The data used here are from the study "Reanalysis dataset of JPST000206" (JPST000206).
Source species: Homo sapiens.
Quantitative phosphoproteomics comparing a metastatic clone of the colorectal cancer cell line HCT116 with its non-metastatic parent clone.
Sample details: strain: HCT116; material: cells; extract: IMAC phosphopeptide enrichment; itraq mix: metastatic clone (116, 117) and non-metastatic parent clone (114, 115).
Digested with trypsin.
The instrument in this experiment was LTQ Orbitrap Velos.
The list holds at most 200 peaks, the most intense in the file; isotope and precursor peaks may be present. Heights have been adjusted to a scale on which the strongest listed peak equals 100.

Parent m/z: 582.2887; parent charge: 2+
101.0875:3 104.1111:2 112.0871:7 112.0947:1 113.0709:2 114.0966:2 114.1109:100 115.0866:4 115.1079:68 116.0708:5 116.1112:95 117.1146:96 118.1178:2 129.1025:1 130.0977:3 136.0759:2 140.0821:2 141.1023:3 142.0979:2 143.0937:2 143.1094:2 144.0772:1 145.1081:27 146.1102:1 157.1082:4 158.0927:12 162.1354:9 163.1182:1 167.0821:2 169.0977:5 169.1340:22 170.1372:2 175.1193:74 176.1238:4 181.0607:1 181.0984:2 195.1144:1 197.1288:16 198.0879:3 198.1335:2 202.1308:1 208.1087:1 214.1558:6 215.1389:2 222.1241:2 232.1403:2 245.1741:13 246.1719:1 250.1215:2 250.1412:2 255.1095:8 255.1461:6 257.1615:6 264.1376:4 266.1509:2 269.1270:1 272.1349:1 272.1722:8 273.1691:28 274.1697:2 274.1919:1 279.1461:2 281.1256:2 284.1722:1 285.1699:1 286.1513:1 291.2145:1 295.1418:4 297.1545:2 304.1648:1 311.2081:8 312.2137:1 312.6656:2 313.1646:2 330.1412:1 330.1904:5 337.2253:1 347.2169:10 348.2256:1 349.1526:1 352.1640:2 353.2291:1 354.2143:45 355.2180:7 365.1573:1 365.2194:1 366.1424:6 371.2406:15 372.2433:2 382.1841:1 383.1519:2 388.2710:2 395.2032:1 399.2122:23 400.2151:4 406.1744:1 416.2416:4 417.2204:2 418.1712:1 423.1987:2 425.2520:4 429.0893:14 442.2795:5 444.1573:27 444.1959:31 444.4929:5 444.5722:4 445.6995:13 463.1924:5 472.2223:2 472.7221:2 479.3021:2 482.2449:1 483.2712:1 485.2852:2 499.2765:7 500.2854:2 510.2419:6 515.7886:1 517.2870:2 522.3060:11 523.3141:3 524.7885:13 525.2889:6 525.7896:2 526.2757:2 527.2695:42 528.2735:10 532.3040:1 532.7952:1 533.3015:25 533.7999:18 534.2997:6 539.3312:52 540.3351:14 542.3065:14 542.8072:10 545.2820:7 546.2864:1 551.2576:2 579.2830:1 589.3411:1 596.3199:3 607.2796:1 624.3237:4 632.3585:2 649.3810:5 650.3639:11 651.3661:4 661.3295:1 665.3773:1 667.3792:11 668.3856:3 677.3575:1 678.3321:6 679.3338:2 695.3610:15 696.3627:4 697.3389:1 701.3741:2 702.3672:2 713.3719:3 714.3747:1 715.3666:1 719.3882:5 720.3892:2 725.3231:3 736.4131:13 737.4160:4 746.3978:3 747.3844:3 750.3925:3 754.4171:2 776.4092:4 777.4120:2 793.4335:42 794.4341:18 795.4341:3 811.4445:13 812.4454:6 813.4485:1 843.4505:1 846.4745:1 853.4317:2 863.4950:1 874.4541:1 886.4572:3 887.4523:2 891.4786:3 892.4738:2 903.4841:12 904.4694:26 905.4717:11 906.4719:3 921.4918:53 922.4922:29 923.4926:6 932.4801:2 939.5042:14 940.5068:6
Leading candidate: [iTRAQ4plex]-QGS[Phospho]QPAPVR, high
Modifications: an iTRAQ 4-plex tag on the N-terminus and phosphorylation on S3 | Formula: C43[13C]3H79N15[15N]O17P | Error: +0.9 ppm | Bonds covered: 6 of 8 | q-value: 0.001 | Neutral mass: 1162.563 Da | Residues the ladder does not order: S3-Q4, P7-V8
Matched peaks: imm. R-NH3 at 112.0871, tag reporter at 114.1109, tag reporter at 115.1079, tag reporter at 116.1112, tag reporter at 117.1146, tag reporter 13C at 118.1178, int(PA-CO) at 141.1023, whole tag at 145.1081, whole tag 13C at 146.1102, y1-H2O at 157.1082, y1-NH3 at 158.0927, int(PA) at 169.0977, int(PV-CO) at 169.1340, int(PV-CO) 13C at 170.1372, y1 at 175.1193, y1 13C at 176.1238, int(PV) at 197.1288, int(PV) 13C at 198.1335, a1 at 245.1741, y2-NH3 at 257.1615, int(PAP) at 266.1509, b1 at 273.1691, b1 13C at 274.1697, int(QPA) at 297.1545, b2 at 330.1904, y3-H2O at 353.2291, y3-NH3 at 354.2143, y3-NH3 13C at 355.2180, int(PAPV) at 365.2194, y3 at 371.2406, y3 13C at 372.2433, b3-H3PO4 at 399.2122, b3-H3PO4 13C at 400.2151, y4-NH3 at 425.2520, y4 at 442.2795, y5-NH3 at 522.3060, y5-NH3 13C at 523.3141, b4-H3PO4 at 527.2695, b4-H3PO4 13C at 528.2735, prec-H3PO4(2+) at 533.3015, prec-H3PO4(2+) 13C at 533.7999, prec-H3PO4(2+) 13C2 at 534.2997, y5 at 539.3312, y5 13C at 540.3351, b5-H3PO4 at 624.3237, y6-NH3 at 650.3639, y6-NH3 13C at 651.3661, b6-H3PO4 at 695.3610, b6-H3PO4 13C at 696.3627, y7-H3PO4 at 736.4131, y7-H3PO4 13C at 737.4160, y8-H3PO4 at 793.4335, y8-H3PO4 13C at 794.4341, y8-H3PO4 13C2 at 795.4341, b8-H3PO4 at 891.4786, b8-H3PO4 13C at 892.4738